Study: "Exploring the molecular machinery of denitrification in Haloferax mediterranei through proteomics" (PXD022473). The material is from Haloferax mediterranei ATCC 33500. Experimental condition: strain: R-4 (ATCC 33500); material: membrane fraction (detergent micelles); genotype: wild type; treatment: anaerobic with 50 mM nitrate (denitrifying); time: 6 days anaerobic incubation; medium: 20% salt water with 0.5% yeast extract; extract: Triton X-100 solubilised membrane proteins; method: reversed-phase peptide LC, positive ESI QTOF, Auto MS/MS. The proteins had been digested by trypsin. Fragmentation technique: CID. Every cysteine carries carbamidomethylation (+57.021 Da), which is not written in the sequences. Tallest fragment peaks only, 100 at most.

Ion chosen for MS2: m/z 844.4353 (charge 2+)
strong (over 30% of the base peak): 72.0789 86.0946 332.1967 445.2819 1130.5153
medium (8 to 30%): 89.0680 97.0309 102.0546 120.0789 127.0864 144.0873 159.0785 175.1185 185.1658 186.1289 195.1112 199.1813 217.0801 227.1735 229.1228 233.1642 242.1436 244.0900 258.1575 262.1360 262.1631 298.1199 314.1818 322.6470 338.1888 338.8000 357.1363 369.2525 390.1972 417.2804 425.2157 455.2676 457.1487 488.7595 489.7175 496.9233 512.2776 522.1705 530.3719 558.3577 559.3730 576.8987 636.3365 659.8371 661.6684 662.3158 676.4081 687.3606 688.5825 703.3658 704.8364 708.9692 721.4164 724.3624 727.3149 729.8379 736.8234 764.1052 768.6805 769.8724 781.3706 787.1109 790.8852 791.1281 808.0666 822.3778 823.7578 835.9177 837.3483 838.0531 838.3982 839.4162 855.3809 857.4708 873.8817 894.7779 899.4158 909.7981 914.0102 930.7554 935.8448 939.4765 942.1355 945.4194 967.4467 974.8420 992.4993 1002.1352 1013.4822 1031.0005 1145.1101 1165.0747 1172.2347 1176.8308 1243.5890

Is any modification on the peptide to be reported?
No modification to report.

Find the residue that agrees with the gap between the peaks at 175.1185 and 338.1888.
With a residue mass of 163.0633, tyrosine (Y) matches the gap of 163.0703.

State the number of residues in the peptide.
Peptide length = 14 residues.

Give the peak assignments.
* 332.20 = b3+
* 86.09 = immonium L/I
* 1130.52 = y9+
* 445.28 = b4+
* 1243.59 = y10+
* 558.36 = b5+
* 338.19 = y2+
* 835.92 = p-NH3++
* 530.37 = a5+
* 721.42 = b6+
* 967.45 = y8+
* 102.05 = immonium E
* 838.40 = y7+
* 724.36 = y6+
* 120.08 = immonium F
* 175.12 = y1+
* 314.18 = b3-H2O+
* 425.22 = y3+

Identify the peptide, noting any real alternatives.
ALFILYENDLASYR
Confidence: 0.99
Competing matches: none in contention

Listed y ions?
y1, y2, y3, y6, y7, y8, y9 and y10.

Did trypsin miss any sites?
None present.

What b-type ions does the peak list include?
b3, b4, b5 and b6.

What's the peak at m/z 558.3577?
Identity of m/z 558.3577: b5+ - the first 5 residues (ALFIL), charge 1+.